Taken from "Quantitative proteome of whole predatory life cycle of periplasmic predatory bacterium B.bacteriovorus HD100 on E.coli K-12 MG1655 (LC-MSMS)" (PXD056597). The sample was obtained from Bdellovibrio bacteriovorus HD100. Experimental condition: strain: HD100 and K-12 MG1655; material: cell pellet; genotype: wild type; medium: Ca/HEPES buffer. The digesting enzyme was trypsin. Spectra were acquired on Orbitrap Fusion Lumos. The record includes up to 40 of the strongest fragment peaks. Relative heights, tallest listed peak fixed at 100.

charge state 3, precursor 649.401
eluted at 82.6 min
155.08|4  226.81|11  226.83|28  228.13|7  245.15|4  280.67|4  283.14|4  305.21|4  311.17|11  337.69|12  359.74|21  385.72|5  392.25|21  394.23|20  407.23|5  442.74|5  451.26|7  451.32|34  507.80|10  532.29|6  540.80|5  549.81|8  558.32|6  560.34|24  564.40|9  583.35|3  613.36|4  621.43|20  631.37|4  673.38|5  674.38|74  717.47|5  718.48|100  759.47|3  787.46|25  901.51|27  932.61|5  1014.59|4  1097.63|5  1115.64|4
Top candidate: [TMTpro]-SPANLNITLPGIK[TMTpro]
How sure: firm, 99%
Chemical formula: C76[13C]14H154N18[15N]4O24
Share of listed intensity explained: 70%
Organism: Bdellovibrio bacteriovorus
Measured neutral mass: 1945.181 Da
Order not fixed by the main ion series: P2-A3
Annotated peaks: y1 451.32; y2 564.40; y3 621.43; y4 718.48; y4++ 359.74; y6 932.61; b1 392.25; b3 560.34; b4 674.38; b5 787.46; b6 901.51; b7 1014.59; b8 1115.64; b8-H2O 1097.63; a5 759.47; int. PG 155.08; int. NL 228.13; int. PAN 283.14; cleaved tag 305.21